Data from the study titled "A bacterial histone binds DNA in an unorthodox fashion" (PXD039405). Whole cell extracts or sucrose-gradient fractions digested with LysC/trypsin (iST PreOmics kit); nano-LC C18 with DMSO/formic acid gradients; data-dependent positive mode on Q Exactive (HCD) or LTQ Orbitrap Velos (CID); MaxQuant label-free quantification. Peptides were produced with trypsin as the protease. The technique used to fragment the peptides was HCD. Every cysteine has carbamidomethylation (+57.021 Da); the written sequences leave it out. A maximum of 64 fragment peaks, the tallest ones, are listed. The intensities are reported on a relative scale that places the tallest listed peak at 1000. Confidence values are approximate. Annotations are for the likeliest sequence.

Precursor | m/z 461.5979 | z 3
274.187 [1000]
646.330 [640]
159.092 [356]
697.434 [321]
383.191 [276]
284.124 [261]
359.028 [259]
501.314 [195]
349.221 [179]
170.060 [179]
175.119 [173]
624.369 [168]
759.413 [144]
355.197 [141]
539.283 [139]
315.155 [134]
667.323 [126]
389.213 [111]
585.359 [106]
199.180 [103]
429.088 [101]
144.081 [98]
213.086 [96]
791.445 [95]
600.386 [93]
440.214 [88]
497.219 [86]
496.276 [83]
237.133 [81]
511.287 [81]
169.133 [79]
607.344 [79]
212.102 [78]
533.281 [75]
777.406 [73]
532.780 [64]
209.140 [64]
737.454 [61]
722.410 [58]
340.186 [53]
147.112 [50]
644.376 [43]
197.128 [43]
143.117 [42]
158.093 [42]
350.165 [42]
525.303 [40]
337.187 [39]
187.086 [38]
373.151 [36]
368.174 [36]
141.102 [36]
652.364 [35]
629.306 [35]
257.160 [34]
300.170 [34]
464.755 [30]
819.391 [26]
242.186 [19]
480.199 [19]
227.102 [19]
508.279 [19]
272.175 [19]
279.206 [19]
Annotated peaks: 158.093 = y1-NH3; 159.092 = immonium W; 175.119 = y1; 213.086 = int PD; 242.186 = b2; 257.160 = y2-NH3; 272.175 = int IW-CO; 274.187 = y2; 284.124 = int PDA; 300.170 = int IW; 315.155 = y5-NH3++; 373.151 = int WAD; 383.191 = int PDAV; 389.213 = y3; 496.276 = int PDAVI; 508.279 = b5-NH3; 525.303 = b5; 607.344 = b6-NH3; 624.369 = b6; 629.306 = y5-NH3; 646.330 = y5; 737.454 = b7; 759.413 = y6
First choice: LKPDAVIWADVR
ID confidence: firm, 99%
Calculated mass: 1381.7718 Da
Backbone bonds with an ion: 7 of 11
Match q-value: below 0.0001
From protein: GP-PDE domain-containing protein (B9G79_17395, A0A1Z3NCQ6)
Location: 67-78
Observed mass: 1381.772 Da
Order not fixed by the main ion series: L1-K2, P3-A5, W8-A9